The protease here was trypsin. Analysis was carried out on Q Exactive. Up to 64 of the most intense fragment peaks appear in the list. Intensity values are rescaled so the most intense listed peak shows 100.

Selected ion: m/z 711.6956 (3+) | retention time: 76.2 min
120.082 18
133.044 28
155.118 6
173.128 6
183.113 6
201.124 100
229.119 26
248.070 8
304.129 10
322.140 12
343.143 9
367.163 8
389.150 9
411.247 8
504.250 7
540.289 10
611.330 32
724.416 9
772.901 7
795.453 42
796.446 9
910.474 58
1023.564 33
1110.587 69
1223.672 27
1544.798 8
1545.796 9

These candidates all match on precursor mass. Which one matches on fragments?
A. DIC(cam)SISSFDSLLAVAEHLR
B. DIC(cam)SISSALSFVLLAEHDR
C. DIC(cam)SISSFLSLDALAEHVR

C fits best. Per candidate, the matched b and y ions number 7 for A, 4 for B and 13 for C.

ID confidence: confident
Matched peaks:
120.082,imm(F)
133.044,imm(C(cam))
201.124,a2
229.119,b2
248.070,int. C(cam)S
304.129,int. SSF-H2O
322.140,int. SSF
389.150,b3
411.247,y3
540.289,y4
611.330,y5
724.416,y6
772.901,y14++
795.453,y7
910.474,y8
1023.564,y9
1110.587,y10
1223.672,y11
1544.798,y14
1545.796,y14 isotope